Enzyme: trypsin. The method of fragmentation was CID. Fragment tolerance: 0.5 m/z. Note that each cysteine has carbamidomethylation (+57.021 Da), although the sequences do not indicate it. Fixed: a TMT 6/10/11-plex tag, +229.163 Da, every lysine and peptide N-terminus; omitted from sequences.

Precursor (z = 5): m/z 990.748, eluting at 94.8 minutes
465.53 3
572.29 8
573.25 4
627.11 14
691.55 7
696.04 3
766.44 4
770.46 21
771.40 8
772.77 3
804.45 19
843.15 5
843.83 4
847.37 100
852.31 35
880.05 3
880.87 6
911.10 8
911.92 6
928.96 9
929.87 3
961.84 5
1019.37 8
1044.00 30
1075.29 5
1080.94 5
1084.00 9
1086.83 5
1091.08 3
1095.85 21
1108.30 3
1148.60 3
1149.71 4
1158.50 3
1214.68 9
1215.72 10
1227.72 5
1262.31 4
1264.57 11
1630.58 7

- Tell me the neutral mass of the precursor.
  A neutral mass of 4948.704 Da follows from (m/z − 1.00728) × 5.

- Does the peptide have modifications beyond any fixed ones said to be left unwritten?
  Modifications to report: none.

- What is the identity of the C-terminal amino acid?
  Lysine, K.

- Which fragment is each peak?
  y11^2: 847.37
b10^2: 852.31
b9^2: 770.46
y7^2: 627.11
b18^2: 1264.57
b12^2: 928.96
b17^2: 1214.68
y12^2: 911.10
y3: 572.29
y14^2: 1019.37
y8^2: 691.55
y13^2: 961.84
y3 isotope: 573.25
y4^2: 465.53

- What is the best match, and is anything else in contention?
  KYYPTAEEVYGPEVETIVQEEDTQPLTEPIIKPVK
Conf.: very high, 99%
Could also be: none found

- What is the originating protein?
  116 kDa U5 small nuclear ribonucleoprotein component (Eftud2, O08810), residues 63 to 97.

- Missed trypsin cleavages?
  1 altogether: after K1.